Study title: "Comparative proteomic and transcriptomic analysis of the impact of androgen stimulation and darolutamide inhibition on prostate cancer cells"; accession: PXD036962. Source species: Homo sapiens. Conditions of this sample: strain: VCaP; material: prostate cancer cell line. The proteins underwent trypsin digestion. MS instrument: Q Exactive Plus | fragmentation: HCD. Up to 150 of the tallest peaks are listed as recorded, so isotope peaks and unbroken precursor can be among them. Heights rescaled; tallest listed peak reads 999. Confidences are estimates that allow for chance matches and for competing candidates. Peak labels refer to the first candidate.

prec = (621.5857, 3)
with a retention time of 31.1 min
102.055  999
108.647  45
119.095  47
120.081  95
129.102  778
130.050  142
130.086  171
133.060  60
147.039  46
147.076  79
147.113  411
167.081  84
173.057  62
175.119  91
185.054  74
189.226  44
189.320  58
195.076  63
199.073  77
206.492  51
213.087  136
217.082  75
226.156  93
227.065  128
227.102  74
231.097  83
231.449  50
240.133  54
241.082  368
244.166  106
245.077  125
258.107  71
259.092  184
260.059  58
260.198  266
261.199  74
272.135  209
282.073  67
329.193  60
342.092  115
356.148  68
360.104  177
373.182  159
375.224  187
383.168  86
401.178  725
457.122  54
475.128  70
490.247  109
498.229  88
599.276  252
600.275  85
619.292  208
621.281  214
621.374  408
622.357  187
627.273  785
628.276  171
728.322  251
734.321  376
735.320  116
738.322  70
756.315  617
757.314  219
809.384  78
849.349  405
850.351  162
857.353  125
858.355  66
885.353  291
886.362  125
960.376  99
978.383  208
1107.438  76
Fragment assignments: immonium E at 102.055 | b5 at 627.273 | y1-H2O at 129.102 | b3 at 401.178 | b6 at 756.315 | y1 at 147.113 | y7 at 849.349 | y6 at 734.321 | internal-EE-H2O at 241.082 | b7 at 885.353 | y2 at 260.198 | a5 at 599.276 | a6 at 728.322 | b6 isotope at 757.314 | b2 at 272.135 | y5 at 619.292 | y8 at 978.383 | y3 at 375.224 | internal-EE at 259.092 | internal-EDD at 360.104 | y1-NH3 at 130.086 | b5 isotope at 628.276 | y7 isotope at 850.351 | a3 at 373.182 | internal-DE-H2O at 227.065 | internal-DE at 245.077 | b7 isotope at 886.362 | y6 isotope at 735.320 | internal-EDD-H2O at 342.092 | y4 at 490.247 | y8-H2O at 960.376 | b4 at 498.229 | b3-H2O at 383.168 | a5 isotope at 600.275 | internal-EE-CO at 231.097 | y9 at 1107.438 | internal-DE-CO at 217.082 | y2 isotope at 261.199 | internal-EP at 227.102 | internal-DDED at 475.128 | internal-EPE at 356.148
Ranking:
  RDEPEEEEDDEDDLK 99%
Error: +0.8 ppm; Matched intensity: 77%; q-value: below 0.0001; Species: Homo sapiens; Neutral mass: 1861.735 Da; Order not fixed by the main ion series: R1-D2